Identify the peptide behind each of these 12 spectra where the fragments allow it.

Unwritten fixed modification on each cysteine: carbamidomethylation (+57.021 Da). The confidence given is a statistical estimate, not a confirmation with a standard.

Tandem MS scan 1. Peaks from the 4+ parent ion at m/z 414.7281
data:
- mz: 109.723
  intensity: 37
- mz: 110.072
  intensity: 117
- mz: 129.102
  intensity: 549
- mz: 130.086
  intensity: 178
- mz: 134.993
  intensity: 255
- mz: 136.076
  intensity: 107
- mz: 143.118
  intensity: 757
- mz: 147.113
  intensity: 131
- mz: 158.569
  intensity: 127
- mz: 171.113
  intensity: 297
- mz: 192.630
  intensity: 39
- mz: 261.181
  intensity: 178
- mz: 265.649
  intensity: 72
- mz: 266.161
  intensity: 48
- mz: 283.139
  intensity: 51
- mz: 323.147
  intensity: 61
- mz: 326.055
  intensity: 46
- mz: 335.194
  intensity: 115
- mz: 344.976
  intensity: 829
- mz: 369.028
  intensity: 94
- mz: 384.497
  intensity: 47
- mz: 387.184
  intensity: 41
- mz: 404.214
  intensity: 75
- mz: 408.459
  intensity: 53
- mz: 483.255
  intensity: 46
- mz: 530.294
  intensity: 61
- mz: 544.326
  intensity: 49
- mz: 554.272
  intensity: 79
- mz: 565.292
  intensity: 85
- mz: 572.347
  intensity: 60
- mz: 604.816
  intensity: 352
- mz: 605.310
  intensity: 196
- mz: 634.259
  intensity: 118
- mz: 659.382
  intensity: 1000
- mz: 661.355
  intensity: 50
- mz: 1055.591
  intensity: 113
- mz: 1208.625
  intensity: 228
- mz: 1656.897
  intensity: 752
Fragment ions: y1 +K = 147.113; y3 +ST = 335.194; y9++ = 554.272; b2 +HK = 266.161; b10 = 1208.625; b10++ = 604.816; b11++ +I = 661.355; y1-H2O = 129.102; y1-NH3 = 130.086; immonium H = 110.072
Top hit: HKLGLMREQDISTK, very likely, 90%

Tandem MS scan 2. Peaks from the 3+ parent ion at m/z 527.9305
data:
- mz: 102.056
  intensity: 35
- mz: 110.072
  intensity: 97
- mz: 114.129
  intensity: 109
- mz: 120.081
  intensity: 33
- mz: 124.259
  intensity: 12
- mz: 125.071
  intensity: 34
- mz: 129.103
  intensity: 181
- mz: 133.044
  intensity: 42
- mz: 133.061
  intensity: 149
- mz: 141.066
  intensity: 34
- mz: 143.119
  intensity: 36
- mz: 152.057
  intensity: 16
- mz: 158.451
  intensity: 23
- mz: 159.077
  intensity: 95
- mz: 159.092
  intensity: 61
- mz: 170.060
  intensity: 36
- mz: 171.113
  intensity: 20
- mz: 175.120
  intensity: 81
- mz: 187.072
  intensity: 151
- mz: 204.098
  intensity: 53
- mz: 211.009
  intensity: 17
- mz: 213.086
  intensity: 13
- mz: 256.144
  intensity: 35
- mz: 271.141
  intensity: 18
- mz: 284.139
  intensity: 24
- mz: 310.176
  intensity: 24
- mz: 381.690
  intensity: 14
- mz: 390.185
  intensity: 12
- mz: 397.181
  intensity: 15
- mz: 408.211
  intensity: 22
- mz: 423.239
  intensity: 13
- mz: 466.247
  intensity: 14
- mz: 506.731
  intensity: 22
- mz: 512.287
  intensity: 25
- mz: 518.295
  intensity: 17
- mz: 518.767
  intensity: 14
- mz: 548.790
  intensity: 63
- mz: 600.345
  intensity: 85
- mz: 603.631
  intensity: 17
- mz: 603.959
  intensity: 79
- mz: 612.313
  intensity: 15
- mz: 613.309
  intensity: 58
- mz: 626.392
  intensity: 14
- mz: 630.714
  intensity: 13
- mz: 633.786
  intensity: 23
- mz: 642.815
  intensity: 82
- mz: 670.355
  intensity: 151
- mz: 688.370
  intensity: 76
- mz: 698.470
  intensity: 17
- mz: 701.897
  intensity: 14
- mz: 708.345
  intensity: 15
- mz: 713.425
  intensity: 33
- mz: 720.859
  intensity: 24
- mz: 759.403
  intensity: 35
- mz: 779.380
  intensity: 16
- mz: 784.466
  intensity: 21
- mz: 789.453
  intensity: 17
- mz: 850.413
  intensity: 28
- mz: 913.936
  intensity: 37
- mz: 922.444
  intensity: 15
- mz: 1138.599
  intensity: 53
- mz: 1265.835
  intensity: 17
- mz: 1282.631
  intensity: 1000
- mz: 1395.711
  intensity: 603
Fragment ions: y1 +R = 175.120; y8++ = 548.790; y9++ +E = 613.309; y10 +G = 1282.631; y11 +I = 1395.711; b2 +GE = 187.072; a2 = 159.077; int. IG-CO = 143.119; int. IG = 171.113; immonium E = 102.056; immonium H = 110.072; immonium W = 159.092
Top hit: GEIGEEERWAIHR, very likely, 90%

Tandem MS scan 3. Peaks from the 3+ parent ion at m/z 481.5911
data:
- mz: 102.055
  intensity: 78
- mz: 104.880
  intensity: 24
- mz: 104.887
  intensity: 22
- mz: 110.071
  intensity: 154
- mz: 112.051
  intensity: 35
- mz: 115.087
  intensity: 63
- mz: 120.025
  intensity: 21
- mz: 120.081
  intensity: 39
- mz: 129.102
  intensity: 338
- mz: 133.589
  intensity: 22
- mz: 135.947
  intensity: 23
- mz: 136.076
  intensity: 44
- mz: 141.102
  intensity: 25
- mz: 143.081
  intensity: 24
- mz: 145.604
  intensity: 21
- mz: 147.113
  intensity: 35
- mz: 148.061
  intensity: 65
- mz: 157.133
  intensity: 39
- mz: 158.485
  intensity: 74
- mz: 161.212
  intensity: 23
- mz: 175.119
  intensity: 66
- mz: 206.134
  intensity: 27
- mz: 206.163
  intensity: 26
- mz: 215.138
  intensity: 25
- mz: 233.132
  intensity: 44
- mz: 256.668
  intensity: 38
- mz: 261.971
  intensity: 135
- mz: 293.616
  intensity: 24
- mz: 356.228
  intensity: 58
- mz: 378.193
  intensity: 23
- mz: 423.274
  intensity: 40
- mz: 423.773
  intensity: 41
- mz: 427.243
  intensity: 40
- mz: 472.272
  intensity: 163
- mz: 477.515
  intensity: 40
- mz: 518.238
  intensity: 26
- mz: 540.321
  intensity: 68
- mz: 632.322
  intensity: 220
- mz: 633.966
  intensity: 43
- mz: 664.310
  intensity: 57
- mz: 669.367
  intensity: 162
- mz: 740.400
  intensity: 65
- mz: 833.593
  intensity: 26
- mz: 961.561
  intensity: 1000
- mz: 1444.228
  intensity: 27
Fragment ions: y1 +E = 148.061; y6 = 632.322; b5 = 427.243; b6 +I = 540.321; b7 +E = 669.367; b8 +A = 740.400; immonium E = 102.055
Top hit: GARAAIEAAGGKIEE, very likely, 90%

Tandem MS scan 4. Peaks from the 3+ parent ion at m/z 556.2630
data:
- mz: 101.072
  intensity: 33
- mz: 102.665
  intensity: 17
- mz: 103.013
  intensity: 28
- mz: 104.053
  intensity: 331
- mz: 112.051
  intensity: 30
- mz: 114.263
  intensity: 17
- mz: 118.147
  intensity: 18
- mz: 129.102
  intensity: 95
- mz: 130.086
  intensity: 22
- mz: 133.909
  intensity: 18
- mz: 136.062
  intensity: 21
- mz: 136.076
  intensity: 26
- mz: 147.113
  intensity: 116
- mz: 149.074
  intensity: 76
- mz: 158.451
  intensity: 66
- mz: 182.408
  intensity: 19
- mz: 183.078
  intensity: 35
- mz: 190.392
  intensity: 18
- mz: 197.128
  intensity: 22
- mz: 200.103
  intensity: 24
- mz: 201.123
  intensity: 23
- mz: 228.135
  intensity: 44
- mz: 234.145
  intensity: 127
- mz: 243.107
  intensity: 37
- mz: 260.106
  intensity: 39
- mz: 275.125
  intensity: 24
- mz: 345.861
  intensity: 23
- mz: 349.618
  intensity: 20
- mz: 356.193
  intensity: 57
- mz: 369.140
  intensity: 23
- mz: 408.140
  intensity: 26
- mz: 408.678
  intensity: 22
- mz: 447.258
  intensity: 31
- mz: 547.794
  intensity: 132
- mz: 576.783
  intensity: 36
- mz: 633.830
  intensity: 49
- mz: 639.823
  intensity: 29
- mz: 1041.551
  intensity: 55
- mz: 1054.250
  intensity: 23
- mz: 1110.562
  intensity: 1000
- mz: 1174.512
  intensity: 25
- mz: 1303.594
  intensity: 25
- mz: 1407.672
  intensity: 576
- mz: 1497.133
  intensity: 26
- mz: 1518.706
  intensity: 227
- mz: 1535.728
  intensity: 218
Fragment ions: y1 +K = 147.113; y2 +S = 234.145; y10++ = 639.823; y11 +E = 1407.672; y12 +Q = 1535.728; b2 +MQ = 260.106; y1-H2O = 129.102; y1-NH3 = 130.086; y12-NH3 = 1518.706; immonium Q = 101.072; immonium M = 104.053; immonium Y = 136.076
Top hit: MQEQYRPEEIESK, very likely, 90%

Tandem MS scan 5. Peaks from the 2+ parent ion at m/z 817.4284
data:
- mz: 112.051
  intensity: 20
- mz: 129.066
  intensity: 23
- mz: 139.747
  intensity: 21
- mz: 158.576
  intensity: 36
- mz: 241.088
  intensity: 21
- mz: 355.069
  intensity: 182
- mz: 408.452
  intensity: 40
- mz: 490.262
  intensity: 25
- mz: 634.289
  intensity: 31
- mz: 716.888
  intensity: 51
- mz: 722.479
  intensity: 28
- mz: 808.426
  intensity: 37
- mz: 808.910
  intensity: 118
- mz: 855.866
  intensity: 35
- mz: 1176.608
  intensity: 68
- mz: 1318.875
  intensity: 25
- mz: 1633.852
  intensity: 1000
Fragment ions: y4 = 490.262; y11 = 1176.608; y14++ +AGK = 716.888; precursor-H2O++ = 808.426; precursor-NH3++ = 808.910; precursor = 1633.852
Top hit: SNAGKSSALNTLTNQK, toss-up, 60%

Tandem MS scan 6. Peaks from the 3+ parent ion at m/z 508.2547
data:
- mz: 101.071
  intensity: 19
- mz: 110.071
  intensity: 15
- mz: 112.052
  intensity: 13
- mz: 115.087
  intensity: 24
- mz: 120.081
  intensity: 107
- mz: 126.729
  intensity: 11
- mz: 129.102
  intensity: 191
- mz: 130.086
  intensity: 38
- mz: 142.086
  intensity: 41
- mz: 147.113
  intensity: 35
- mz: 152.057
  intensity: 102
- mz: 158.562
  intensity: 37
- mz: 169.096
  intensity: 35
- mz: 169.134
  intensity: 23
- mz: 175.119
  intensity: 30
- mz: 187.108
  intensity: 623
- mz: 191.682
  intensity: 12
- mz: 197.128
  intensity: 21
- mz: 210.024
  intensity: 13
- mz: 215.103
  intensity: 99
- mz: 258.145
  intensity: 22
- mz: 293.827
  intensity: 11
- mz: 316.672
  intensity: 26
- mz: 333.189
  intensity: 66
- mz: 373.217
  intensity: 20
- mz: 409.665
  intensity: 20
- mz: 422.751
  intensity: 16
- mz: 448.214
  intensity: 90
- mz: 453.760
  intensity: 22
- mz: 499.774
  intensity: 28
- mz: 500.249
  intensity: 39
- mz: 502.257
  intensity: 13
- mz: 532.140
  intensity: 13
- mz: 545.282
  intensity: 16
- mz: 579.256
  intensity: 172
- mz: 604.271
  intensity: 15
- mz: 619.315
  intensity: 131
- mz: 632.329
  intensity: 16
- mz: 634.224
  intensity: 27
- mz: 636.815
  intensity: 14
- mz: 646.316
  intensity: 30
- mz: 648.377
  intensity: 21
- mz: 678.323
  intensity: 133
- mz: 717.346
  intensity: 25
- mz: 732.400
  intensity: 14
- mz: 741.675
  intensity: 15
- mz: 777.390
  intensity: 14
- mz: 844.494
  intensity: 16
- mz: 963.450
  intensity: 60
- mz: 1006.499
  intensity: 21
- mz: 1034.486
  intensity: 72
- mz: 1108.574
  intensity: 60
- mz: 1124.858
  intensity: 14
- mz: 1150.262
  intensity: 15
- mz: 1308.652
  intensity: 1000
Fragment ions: y1 +K = 147.113; y8++ = 453.760; y10 +SD = 1108.574; y11++ +E = 619.315; y12 +A = 1308.652; b2 +DV = 215.103; y1-H2O = 129.102; y1-NH3 = 130.086; y7-H2O = 732.400; y12-NH3++ = 646.316; a2 = 187.108; a3 = 258.145; immonium Q = 101.071; immonium F = 120.081
Top hit: DVAESDRGFSLAQK, very likely, 90%

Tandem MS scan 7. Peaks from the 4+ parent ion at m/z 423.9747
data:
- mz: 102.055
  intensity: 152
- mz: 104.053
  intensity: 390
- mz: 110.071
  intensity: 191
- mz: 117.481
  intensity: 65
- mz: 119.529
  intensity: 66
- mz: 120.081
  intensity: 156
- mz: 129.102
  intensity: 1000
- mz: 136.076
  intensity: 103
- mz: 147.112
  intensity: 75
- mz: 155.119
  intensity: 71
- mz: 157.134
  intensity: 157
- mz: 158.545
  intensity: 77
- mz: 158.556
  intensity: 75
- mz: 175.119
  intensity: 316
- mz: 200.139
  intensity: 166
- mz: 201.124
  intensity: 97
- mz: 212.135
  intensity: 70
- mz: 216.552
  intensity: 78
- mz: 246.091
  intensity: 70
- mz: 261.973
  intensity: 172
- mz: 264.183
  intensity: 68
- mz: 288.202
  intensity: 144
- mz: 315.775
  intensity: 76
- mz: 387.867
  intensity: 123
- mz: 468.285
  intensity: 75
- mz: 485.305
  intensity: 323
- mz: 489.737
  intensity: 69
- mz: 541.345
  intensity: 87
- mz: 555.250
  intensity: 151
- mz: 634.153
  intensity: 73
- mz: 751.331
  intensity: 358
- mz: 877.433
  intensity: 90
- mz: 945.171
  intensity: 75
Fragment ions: y1 +R = 175.119; y6 = 751.331; y8++ +NI = 489.737; y9++ +M = 555.250; b5 = 485.305; b2-H2O = 212.135; b5-NH3 = 468.285; immonium M = 104.053
Top hit: KTAALVMNIDDMSKR, very likely, 90%

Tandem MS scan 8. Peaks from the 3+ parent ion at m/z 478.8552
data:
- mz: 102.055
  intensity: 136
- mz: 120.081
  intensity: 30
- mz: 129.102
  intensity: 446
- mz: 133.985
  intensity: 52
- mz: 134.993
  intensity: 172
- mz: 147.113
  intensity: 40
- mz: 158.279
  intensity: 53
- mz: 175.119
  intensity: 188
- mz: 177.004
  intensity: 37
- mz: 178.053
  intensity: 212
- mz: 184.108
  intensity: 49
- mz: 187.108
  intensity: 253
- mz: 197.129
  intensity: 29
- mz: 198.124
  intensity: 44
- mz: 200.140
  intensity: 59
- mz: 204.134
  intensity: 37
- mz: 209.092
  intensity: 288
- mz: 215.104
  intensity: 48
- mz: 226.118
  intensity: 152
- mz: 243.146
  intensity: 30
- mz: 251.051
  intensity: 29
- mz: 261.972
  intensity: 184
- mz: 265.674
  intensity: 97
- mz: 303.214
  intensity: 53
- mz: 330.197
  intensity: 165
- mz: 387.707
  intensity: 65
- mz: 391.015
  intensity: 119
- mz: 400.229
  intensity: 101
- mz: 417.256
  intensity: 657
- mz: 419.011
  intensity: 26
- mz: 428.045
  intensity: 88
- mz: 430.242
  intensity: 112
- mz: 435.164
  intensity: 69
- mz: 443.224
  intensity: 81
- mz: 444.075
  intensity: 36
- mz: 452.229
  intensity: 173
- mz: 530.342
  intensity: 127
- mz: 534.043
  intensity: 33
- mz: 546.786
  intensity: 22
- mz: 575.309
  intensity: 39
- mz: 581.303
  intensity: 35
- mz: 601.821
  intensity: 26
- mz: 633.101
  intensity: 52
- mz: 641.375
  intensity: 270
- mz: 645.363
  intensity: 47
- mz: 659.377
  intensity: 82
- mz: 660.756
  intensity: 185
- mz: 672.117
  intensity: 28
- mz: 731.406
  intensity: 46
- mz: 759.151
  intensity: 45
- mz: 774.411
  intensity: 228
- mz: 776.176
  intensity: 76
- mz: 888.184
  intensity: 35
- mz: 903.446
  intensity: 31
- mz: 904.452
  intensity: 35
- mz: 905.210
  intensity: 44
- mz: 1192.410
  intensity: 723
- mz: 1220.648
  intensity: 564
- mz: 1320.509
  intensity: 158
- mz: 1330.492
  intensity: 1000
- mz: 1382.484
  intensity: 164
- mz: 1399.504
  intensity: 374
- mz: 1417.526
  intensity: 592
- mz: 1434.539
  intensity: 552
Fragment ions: y1 +K = 147.113; y11 = 1320.509; y11++ = 660.756; y1-H2O = 129.102; immonium E = 102.055; immonium F = 120.081
Top hit: NTDTFMCSSDEK, toss-up, 60%

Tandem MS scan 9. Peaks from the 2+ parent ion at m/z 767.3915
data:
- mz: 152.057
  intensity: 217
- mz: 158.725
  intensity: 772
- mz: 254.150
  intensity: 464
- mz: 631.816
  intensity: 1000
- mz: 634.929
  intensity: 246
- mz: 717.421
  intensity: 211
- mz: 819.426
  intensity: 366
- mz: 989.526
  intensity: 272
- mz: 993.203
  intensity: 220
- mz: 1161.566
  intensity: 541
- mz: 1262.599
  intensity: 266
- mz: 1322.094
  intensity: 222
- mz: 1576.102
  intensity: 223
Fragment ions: y7 = 819.426; y9 +GL = 989.526; y11 +GD = 1161.566; y12 +T = 1262.599; y12++ = 631.816; b3-H2O = 254.150
Top hit: ATVTGDGLSQEAKEK, very likely, 90%

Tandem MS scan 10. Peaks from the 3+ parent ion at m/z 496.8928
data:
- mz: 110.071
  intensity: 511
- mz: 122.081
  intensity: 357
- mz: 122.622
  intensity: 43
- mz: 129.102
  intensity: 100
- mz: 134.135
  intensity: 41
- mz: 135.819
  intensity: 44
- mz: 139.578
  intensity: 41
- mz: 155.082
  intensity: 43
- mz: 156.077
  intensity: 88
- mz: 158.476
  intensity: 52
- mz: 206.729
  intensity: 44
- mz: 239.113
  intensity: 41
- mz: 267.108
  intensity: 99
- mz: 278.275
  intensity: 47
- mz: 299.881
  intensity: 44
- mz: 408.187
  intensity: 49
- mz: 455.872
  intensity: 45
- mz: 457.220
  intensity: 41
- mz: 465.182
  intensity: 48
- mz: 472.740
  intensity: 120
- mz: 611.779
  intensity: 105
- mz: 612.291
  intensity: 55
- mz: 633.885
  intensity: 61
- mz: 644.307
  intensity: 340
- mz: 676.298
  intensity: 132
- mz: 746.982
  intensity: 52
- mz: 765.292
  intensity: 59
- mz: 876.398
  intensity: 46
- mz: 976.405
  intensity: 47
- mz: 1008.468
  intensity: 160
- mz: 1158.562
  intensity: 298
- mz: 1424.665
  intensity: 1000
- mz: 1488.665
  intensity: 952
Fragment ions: y8 = 1008.468; y10++ +VD = 611.779; y11++ +E = 676.298; b2 +HE = 267.108; y10-CH4SO = 1158.562; y11-CH4SO++ = 644.307; a2 = 239.113; precursor = 1488.665; immonium H = 110.071
Top hit: HEVDFPRDNGM[Oxidation]R, very likely, 90%

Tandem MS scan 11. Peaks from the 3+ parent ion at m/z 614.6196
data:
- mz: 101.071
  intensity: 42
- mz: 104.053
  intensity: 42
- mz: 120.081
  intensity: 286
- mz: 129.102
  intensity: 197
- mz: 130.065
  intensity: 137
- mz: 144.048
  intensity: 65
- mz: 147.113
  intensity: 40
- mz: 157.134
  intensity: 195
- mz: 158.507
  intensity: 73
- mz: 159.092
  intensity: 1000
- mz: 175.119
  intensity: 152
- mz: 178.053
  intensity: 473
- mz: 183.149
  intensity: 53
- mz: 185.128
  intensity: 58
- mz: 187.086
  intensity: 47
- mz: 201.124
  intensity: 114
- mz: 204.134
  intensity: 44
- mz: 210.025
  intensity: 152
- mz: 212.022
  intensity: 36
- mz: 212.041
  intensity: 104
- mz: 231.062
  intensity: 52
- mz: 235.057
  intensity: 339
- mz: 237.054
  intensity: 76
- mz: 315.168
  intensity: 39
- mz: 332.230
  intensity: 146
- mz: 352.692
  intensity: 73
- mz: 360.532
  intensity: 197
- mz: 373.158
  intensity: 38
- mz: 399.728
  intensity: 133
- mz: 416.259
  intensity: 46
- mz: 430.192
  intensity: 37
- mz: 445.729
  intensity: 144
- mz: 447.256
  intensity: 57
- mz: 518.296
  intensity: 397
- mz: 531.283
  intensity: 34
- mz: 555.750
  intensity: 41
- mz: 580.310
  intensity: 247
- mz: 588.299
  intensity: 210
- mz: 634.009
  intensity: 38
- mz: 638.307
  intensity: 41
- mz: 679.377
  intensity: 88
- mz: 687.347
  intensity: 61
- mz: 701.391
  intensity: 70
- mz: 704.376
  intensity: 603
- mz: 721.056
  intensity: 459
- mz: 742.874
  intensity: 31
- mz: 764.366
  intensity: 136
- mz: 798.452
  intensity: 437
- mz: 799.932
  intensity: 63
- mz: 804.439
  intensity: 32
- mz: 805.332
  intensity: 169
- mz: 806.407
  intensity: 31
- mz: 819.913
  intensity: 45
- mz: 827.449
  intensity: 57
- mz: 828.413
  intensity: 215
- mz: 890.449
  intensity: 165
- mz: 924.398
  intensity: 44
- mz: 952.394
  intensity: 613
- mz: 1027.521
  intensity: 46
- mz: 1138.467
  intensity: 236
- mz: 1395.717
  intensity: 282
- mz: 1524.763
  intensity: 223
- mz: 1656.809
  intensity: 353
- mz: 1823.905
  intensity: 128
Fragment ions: y1 +K = 147.113; y2 +G = 204.134; y3 +K = 332.230; y4 +D = 447.256; y5 +A = 518.296; y6 +W = 704.376; y6++ = 352.692; y7 +W = 890.449; y7++ = 445.729; y13++ = 806.407; b2 +DD = 231.062; b7 = 805.332; b8 +F = 952.394; b9 +W = 1138.467; y1-H2O = 129.102; y6-NH3 = 687.347; int. ADK = 315.168; immonium F = 120.081; immonium W = 159.092
Top hit: DDTTRDTFWWADKGK, near certain, 99%

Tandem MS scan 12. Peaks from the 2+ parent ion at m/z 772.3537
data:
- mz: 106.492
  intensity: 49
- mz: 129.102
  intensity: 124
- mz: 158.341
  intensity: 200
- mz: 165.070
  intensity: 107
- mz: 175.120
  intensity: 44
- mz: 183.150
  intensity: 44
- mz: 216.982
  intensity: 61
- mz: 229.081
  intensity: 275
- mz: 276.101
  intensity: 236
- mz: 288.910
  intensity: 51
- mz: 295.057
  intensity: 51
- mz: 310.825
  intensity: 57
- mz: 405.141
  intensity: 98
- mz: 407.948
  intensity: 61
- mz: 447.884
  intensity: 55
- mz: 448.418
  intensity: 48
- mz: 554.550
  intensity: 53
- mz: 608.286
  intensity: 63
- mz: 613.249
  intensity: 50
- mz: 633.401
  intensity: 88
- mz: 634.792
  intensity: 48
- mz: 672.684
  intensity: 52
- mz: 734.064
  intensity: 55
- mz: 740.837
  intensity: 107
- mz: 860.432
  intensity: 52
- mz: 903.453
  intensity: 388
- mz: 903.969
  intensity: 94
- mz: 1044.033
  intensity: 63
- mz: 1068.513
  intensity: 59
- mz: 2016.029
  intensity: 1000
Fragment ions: y5 = 608.286; y9 = 1068.513; b2 +M[Oxidation]Q = 276.101; b3 +E = 405.141; y1-H2O = 129.102
Top hit: M[Oxidation]QEALM[Oxidation]SLMQMAK, likely, 80% / M[Oxidation]QEALMSLM[Oxidation]QMAK, long shot, 5%

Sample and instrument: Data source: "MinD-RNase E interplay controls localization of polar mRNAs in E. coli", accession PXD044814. Sample organism: Escherichia coli. The peptides result from digestion with trypsin. Instrument used: Q Exactive Plus. Peaks come from MaxQuant's processed lists, in which most multiply charged fragments are given as 1+.